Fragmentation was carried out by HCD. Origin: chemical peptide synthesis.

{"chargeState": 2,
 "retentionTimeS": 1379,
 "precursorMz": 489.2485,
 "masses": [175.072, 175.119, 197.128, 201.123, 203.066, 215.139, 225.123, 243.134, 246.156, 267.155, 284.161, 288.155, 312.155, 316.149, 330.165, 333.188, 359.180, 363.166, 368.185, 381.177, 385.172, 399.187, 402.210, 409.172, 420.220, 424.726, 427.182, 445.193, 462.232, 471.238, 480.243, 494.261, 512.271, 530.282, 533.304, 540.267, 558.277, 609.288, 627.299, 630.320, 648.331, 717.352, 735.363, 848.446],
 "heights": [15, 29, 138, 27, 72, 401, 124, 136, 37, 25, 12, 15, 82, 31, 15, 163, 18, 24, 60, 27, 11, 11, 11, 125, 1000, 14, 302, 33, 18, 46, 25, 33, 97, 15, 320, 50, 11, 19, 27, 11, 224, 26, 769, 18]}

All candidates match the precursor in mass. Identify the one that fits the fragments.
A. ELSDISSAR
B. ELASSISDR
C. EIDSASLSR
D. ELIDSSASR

Option A: ELSDISSAR. A count of matched b and y ions gives 15 for A, 6 for B, 9 for C and 10 for D.

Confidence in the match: 99%
Peak assignments: y1 (175.119), y2 (246.156), y3 (333.188), y4 (420.220), y5 (533.304), y5^2+ (267.155), y6 (648.331), y7 (735.363), y7^2+ (368.185), y8 (848.446), y8^2+ (424.726), b2 (243.134), b3 (330.165), b4 (445.193), b5 (558.277), y4-18 (402.210), y6-18 (630.320), y7-18 (717.352), y7-18^2+ (359.180), b2-18 (225.123), b3-18 (312.155), b4-18 (427.182), b5-18 (540.267), b6-18 (627.299), a2 (215.139), a5 (530.282), parent-18^2+ (480.243), internal SS (175.072), internal LS (201.123), internal SD (203.066), internal ISS (288.155), internal LSD (316.149)